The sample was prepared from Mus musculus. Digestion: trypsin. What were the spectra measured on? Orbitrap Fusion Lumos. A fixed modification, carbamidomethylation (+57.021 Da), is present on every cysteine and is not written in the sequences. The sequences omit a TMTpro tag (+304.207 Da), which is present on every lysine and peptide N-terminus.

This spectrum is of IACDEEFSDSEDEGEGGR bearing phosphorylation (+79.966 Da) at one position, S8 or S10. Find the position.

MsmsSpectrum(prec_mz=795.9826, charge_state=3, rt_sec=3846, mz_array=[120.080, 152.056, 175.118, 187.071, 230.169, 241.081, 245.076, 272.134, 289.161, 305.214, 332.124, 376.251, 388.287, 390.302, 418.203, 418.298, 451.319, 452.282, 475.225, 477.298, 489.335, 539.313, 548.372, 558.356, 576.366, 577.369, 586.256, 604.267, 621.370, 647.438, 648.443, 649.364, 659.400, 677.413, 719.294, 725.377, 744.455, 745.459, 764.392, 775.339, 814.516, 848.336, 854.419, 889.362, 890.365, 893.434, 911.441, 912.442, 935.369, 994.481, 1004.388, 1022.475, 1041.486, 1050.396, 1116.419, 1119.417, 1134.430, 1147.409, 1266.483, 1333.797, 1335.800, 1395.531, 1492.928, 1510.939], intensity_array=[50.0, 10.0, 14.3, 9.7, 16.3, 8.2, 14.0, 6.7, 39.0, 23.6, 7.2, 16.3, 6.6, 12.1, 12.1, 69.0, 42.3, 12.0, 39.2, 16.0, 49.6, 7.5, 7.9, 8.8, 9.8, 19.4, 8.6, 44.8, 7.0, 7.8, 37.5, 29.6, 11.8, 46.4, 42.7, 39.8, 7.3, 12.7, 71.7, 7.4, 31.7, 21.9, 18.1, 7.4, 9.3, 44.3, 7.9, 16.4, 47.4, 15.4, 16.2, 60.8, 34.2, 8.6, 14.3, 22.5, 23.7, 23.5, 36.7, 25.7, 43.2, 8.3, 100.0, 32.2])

site: S8 | peptide: IACDEEFS[+79.9663]DSEDEGEGGR. The fragment evidence, y9 at 935.369 and y10 at 1050.396, agrees with S8 but not with S10.

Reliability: secure
Matched peaks: 120.08 (immonium F), 175.12 (y1), 187.07 (internal EG), 245.08 (internal DE), 272.13 (y3-NH3), 289.16 (y3), 305.21 (intact tag), 390.30 (a1), 418.20 (y4), 418.30 (b1), 475.23 (y5), 489.34 (b2), 586.26 (y6-H2O), 604.27 (y6), 621.37 (a3), 649.36 (b3), 719.29 (y7), 764.39 (b4), 848.34 (y8), 893.43 (b5), 935.37 (y9), 994.48 (a6), 1022.48 (b6), 1050.40 (y10), 1119.42 (y11-H3PO4), 1266.48 (y12-H3PO4), 1395.53 (y13-H3PO4)